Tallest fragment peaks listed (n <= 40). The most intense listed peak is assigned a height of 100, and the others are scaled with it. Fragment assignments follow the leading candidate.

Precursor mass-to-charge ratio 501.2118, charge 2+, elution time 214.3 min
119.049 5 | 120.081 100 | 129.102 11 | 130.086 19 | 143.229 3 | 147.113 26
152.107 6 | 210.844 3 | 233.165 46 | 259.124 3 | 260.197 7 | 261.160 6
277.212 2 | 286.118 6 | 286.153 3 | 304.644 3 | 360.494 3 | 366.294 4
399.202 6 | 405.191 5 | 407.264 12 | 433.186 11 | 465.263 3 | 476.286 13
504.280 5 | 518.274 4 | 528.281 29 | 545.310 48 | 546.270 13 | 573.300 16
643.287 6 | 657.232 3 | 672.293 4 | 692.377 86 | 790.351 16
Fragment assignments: 147.11 y1 +K, 260.20 y2 +L, 407.26 y3 +F, 261.16 b2 +LF, 129.10 y1-H2O, 130.09 y1-NH3, 476.29 y4-H3PO4, 643.29 y5-H3PO4, 790.35 y6-H3PO4, 233.17 a2, 120.08 immonium F
Best hit: LFS(+79.97)S(+79.97)FLK [99%]
Mods: phosphorylation on S3 and phosphorylation on S4 | Calculated monoisotopic mass: 1000.4072 Da | Precursor mass error: +1.8 ppm | Intensity explained: 49% | Source protein: Protein 4.1 (EPB41, P11171) | Protein positions: 82-88

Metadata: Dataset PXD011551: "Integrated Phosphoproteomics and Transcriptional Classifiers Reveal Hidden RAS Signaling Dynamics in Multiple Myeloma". The sample was obtained from Homo sapiens. Sample conditions: health: multiple myeloma; strain: MM.1S; extract: phosphopeptide enrichment (Fe3+-IMAC). Protease used: trypsin. Spectra were recorded on Q Exactive Plus using HCD fragmentation.